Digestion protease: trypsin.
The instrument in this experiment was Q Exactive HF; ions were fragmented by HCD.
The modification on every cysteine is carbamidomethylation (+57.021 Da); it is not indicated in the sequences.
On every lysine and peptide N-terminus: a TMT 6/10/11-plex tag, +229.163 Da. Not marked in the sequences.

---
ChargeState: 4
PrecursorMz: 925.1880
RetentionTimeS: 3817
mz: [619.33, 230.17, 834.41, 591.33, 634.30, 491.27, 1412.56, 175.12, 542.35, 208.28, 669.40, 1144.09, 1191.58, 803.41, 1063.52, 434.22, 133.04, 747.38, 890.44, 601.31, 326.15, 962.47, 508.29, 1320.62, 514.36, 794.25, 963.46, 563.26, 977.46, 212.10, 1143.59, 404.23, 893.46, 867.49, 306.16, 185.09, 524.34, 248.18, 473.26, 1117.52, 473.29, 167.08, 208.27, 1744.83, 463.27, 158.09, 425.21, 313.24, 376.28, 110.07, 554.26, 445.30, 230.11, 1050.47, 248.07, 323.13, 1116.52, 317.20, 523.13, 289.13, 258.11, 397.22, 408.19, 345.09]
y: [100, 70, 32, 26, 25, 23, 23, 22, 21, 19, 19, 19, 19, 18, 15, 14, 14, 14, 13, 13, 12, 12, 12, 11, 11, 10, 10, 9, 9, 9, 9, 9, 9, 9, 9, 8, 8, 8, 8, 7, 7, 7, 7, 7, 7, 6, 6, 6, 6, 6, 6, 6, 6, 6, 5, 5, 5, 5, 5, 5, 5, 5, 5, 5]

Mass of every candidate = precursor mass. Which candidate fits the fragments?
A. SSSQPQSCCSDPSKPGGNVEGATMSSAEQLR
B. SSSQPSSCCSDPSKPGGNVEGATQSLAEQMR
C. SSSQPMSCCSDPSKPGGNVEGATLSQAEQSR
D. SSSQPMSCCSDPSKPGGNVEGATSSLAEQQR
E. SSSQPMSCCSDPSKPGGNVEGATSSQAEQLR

Choose B, SSSQPSSCCSDPSKPGGNVEGATQSLAEQMR. Matched b and y ions by option: 5 for A, 22 for B, 5 for C, 5 for D and 5 for E.

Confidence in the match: 99%
Matched peaks: 175.12 -> y1, 306.16 -> y2, 434.22 -> y3, 563.26 -> y4, 634.30 -> y5, 747.38 -> y6, 834.41 -> y7, 962.47 -> y8, 1063.52 -> y9, 1191.58 -> y11, 1320.62 -> y12, 1744.83 -> y17, 1143.59 -> y20++, 317.20 -> b1, 404.23 -> b2, 491.27 -> b3, 619.33 -> b4, 803.41 -> b6, 890.44 -> b7, 1050.47 -> b8, 1412.56 -> b11, 977.46 -> b14++, 158.09 -> y1-NH3, 289.13 -> y2-NH3, 1117.52 -> y10-NH3, 473.26 -> b3-H2O, 601.31 -> b4-H2O, 463.27 -> a3, 591.33 -> a4, 167.08 -> int. PS-H2O, 185.09 -> int. PS, 212.10 -> int. PGG, 230.11 -> int. TQ, 248.07 -> int. SC, 258.11 -> int. EQ, 326.15 -> int. PGGN, 425.21 -> int. PGGNV, 445.30 -> int. SK, 523.13 -> int. CCSD, 524.34 -> int. PSK-H2O, 542.35 -> int. PSK, 554.26 -> int. PGGNVE, 133.04 -> imm C(cam), 230.17 -> cleaved tag, 1144.09 -> y20++ 13C